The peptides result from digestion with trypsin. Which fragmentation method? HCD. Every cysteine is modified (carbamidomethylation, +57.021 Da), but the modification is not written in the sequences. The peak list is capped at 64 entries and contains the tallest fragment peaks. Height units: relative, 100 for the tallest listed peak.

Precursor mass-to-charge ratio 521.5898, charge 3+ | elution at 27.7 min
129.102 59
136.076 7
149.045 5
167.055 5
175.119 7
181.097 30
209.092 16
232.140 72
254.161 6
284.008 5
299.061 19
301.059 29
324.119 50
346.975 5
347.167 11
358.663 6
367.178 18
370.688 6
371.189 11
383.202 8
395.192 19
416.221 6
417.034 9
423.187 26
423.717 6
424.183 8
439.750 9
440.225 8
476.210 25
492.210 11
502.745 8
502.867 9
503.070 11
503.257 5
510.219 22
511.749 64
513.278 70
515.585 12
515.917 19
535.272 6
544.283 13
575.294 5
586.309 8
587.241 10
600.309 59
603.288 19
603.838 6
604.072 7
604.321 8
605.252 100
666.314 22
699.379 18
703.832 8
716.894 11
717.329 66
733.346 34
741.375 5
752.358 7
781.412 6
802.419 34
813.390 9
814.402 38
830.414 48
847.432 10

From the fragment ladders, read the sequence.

The precursor appears at m/z 521.5898 with charge 3+; its neutral mass is 1561.748 Da.

The y series goes from the C-terminus, and its starting value is water plus a proton (19.018):
y1 175.119: +156.101 = R
y2 232.140: +57.021 = G
y3 347.167: +115.027 = D
y4 476.210: +129.043 = E
y5 605.252: +129.042 = E
y6 733.346: +128.094 = K
Between the last y ion and the whole peptide (MH+): 829.41 = an unresolved gap

The b series goes from the N-terminus, and its starting value is a proton (1.007):
b2 254.161: +253.154 = perhaps P + R (order unknown)
b3 383.202: +129.041 = E
b4 440.225: +57.023 = G
b5 603.288: +163.063 = Y
b6 717.329: +114.041 = N
b7 830.414: +113.085 = L/I

Partial sequence: (253.154 Da)EGYNLKEEDGR. Each L may be isoleucine.

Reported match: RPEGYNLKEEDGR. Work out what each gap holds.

The gap of 253.154 is RP, calculated 253.154.
Whole peptide: calculated 1561.748 Da, measured 1561.748.

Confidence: near certain
Annotation: {"175.119": "y1 +R", "232.140": "y2 +G", "347.167": "y3 +D", "476.210": "y4 +E", "605.252": "y5 +E", "733.346": "y6 +K", "367.178": "y6(2+)", "423.717": "y7(2+) +L", "703.832": "y12(2+)", "254.161": "b2 +RP", "383.202": "b3 +E", "440.225": "b4 +G", "603.288": "b5 +Y", "717.329": "b6 +N", "830.414": "b7 +L", "544.283": "b9(2+) +KE", "666.314": "b11(2+) +ED", "587.241": "y5-H2O", "358.663": "y6-NH3(2+)", "813.390": "b7-NH3", "535.272": "b9-H2O(2+)", "575.294": "a5", "802.419": "a7", "515.585": "prec-H2O(3+)", "515.917": "prec-NH3(3+)", "136.076": "Y immonium"}